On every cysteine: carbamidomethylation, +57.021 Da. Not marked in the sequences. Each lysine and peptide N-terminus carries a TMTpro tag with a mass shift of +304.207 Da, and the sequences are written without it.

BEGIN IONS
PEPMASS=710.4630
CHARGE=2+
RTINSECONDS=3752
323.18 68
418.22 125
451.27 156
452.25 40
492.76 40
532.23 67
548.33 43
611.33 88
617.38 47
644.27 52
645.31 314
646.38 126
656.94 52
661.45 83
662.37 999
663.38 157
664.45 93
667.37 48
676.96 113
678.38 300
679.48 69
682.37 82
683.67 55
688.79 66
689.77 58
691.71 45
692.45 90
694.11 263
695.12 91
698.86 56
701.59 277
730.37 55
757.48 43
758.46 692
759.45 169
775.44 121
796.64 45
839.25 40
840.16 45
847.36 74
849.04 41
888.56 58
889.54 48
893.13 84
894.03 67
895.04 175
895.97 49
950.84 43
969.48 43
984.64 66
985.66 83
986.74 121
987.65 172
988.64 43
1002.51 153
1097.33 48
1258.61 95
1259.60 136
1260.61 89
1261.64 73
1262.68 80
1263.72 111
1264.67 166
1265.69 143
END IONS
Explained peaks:
y1	451.27
y1 M+1	452.25
b2	532.23
y2-NH3	548.33
a3	617.38
y3-H2O	644.27
b3	645.31
b3 M+1	646.38
y3	662.37
y3 M+1	663.38
precursor-H2O++	701.59
y4-H2O	757.48
b4	758.46
b4 M+1	759.45
y4	775.44
y5	888.56
b6	969.48
y6-NH3	984.64
Candidate peptides:
1) NLLLPNK (moderate)
2) LNLLPNK (very low)
Neutral mass: 1418.911 Da

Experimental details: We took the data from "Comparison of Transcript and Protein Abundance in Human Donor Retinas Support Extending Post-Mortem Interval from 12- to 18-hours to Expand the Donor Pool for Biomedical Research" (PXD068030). The sample material stems from Homo sapiens. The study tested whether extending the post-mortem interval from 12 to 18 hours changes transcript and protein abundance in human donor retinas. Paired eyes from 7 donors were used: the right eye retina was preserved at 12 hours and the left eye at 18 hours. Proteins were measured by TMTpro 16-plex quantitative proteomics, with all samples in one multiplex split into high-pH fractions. Recorded for this sample: material: retina (macular punch inferior to fovea); mixed in multiplex: post-mortem interval 12 h and 18 h, 7 donors; fraction: high pH fraction 35% acetonitrile. Enzyme used for proteolysis: trypsin. Instrument: Orbitrap Eclipse, CID. Fragment tolerance: 0.5 m/z.